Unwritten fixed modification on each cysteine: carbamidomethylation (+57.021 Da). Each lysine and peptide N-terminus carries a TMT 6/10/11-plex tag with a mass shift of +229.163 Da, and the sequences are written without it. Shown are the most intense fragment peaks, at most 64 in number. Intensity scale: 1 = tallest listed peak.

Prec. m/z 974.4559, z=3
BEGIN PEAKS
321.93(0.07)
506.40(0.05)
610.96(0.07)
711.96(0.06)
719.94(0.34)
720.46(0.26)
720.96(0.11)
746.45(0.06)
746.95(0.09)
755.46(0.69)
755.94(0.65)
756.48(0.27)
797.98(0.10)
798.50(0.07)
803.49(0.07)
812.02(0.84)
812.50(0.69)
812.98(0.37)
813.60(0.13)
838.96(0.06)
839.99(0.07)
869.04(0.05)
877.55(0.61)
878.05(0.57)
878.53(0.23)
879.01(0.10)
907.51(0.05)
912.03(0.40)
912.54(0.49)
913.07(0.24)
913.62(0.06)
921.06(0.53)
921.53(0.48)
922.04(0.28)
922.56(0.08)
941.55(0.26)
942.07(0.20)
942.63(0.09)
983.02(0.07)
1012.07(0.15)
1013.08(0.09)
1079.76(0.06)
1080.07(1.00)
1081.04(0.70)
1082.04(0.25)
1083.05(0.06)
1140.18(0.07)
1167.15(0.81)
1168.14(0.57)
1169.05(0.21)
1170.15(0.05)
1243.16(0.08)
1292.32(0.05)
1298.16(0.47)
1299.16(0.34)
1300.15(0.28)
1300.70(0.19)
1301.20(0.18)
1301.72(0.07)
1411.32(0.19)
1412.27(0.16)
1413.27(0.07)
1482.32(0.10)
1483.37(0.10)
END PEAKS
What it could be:
- LMHTGAGDQGGGQALMSPGSCLEDFR (confident, 99%)
Modifications: only the fixed ones
Elemental formula: C118[13C]4H194N35[15N]O41S3
Cleavages seen: 14 of 25
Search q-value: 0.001
Peak labels:
y2 321.93
b8++ 506.40
b3 610.96
b4 711.96
b13++ 719.94
b14-H2O++ or b14-NH3++ 746.95
b14++ 755.46
b15++ 812.02
y6 838.96
b6 839.99
b16++ 877.55
b17++ 921.06
y8 983.02
b8 1012.07
b8 isotope 1013.08
y9 1080.07
y9 isotope 1081.04
b9 1140.18
y10 1167.15
y10 isotope 1168.14
b23++ 1243.16
y11 1298.16
y11 isotope 1299.16
b24++ 1300.70
y12 1411.32
y12 isotope 1412.27
y13 1482.32
y13 isotope 1483.37

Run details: The sample was obtained from Homo sapiens. Sample conditions: material: lens capsule; fraction: 23% acetonitrile elution step. The proteins had been digested by trypsin. Acquisition: CID on Orbitrap Fusion. Expect fragment mass errors of up to 0.5 m/z.